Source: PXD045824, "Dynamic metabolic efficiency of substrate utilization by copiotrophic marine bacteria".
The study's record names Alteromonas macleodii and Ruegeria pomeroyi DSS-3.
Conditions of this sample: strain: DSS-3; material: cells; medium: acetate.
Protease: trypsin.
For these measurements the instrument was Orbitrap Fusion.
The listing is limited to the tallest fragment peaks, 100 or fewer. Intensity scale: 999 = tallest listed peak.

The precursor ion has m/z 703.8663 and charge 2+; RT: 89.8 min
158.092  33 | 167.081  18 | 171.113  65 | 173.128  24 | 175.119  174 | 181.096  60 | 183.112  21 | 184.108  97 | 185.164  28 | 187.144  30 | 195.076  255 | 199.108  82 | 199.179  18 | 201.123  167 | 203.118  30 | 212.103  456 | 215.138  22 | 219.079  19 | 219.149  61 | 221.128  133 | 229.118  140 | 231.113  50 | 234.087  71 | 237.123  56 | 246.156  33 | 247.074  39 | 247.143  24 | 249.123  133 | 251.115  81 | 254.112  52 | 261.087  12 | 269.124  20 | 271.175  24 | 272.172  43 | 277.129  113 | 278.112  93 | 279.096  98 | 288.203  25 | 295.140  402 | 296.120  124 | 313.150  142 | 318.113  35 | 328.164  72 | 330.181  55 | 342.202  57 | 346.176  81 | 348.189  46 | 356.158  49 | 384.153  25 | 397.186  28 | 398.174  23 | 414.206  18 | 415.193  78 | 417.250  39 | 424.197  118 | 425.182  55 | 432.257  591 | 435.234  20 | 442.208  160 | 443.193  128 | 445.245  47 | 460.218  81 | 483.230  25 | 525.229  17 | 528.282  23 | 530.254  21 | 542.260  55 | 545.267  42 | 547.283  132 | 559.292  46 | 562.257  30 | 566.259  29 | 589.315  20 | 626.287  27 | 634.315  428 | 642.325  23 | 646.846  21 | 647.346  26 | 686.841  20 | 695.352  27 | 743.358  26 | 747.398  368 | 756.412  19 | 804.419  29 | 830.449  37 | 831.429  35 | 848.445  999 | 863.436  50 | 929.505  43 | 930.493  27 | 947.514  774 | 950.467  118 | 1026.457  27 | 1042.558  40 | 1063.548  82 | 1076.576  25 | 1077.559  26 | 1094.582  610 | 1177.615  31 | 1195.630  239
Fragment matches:
y1: 175.12
y2: 288.20
y4: 432.26
y5: 547.28
y6: 634.32
y7: 747.40
y8: 848.45
y9: 947.51
y10: 1094.58
y11: 1195.63
y12^2: 646.85
b2: 212.10
b3: 313.15
b4: 460.22
b5: 559.29
y1-NH3: 158.09
y2-NH3: 271.18
y5-NH3: 530.25
y9-H2O: 929.51
y9-NH3: 930.49
y10-H2O: 1076.58
y10-NH3: 1077.56
y11-H2O: 1177.62
y11-H2O^2: 589.32
b2-NH3: 195.08
b3-H2O: 295.14
b3-NH3: 296.12
b4-H2O: 442.21
b4-NH3: 443.19
b5-NH3: 542.26
b6-H2O: 642.33
a2: 184.11
precursor-NH3^2: 695.35
int PT-CO: 171.11
int VT-CO: 173.13
int PT-H2O: 181.10
int VT-H2O: 183.11
int TL-CO: 187.14
int PT: 199.11
int VT: 201.12
int TL: 215.14
int FV-CO: 219.15
int TF-CO: 221.13
int TF-H2O: 231.11
int FV: 247.14
int TF: 249.12
int PTF-H2O: 328.16
int TFV-H2O: 330.18
int PTF: 346.18
int TFV: 348.19
int PTFV: 445.25
y12^2+i: 647.35
Plausible peptides:
1. NPTFVTLSDGSIR	0.99
PTMs: none; Calculated mass: 1405.7201 Da; Precursor mass error: -1.5 ppm; Backbone bonds with an ion: 11 of 12; Protein: Iron-sulfur-binding protein, RdxA/RdxB/FixG family (SPO3522, Q5LMP1); Organism: Ruegeria pomeroyi; Measured neutral mass: 1405.718 Da